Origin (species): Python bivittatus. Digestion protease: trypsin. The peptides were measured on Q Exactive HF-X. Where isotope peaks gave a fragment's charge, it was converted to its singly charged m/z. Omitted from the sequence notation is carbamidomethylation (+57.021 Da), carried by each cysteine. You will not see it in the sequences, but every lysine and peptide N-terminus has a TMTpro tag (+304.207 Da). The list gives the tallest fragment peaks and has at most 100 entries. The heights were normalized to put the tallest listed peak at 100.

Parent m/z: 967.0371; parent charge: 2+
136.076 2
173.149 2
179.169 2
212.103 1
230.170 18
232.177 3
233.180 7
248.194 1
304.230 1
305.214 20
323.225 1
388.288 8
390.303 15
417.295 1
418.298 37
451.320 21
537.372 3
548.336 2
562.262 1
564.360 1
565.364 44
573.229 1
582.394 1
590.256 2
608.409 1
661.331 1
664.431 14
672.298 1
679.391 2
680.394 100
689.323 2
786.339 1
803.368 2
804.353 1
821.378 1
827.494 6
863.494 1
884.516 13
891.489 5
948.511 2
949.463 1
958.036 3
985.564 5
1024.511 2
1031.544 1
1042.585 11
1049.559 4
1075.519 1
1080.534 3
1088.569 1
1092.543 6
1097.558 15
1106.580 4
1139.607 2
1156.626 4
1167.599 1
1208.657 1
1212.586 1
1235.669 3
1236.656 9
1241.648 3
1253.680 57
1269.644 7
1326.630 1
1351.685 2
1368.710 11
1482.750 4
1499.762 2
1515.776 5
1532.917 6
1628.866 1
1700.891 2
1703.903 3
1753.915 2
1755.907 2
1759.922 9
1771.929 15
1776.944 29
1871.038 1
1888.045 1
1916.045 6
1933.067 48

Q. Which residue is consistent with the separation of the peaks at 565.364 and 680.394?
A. The two peaks differ by 115.030; this matches aspartate (D), residue mass 115.027.

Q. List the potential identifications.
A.
- LFDPNGTGYVNK, 99%

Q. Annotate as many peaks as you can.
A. Y immonium at 136.076 | int(PN) at 212.103 | whole tag at 305.214 | a1 at 390.303 | b1 at 418.298 | y1 at 451.320 | a2 at 537.372 | y2-NH3 at 548.336 | b2 at 565.364 | int(PNGTGY) at 590.256 | y3 at 664.431 | b3 at 680.394 | y4 at 827.494 | a5 at 863.494 | y5 at 884.516 | b5 at 891.489 | b6 at 948.511 | parent-H2O++ at 958.036 | y6 at 985.564 | b7-H2O at 1031.544 | y7 at 1042.585 | b7 at 1049.559 | b8-H2O at 1088.569 | b8 at 1106.580 | y8-NH3 at 1139.607 | y8 at 1156.626 | y9-H2O at 1235.669 | y9-NH3 at 1236.656 | a9 at 1241.648 | y9 at 1253.680 | b9 at 1269.644 | b10-NH3 at 1351.685 | b10 at 1368.710 | b11 at 1482.750 | y11 at 1515.776 | parent at 1933.067

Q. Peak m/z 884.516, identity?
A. At m/z 884.516 the ion is y5, which denotes the last 5 residues (GYVNK), charge 1+.